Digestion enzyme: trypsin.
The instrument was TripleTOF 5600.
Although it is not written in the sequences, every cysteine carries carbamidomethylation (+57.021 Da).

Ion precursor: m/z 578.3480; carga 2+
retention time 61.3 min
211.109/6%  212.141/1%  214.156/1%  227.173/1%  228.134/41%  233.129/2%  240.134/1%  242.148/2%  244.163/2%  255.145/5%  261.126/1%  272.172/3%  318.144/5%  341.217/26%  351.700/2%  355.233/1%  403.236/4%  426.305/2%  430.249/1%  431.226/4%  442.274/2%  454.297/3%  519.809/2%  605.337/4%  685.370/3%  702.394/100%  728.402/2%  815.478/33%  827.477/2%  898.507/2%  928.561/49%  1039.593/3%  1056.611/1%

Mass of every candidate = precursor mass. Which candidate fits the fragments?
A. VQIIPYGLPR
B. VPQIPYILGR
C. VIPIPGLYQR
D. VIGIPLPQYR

Choice A, VQIIPYGLPR. b and y ion matches: 11 for A, 1 for B, 1 for C and 1 for D.

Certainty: high, 99%
Labelled peaks: y2 at 272.17; y4 at 442.27; y5 at 605.34; y6 at 702.39; y6 2+ at 351.70; y7 at 815.48; y8 at 928.56; y9 at 1056.61; b2 at 228.13; b3 at 341.22; b4 at 454.30; y2-NH3 at 255.15; y6-NH3 at 685.37; y9-NH3 at 1039.59; b2-NH3 at 211.11; a4 at 426.31; QI-CO internal at 214.16; II internal at 227.17; QI internal at 242.15; PYG internal at 318.14; QII internal at 355.23; IPYG internal at 431.23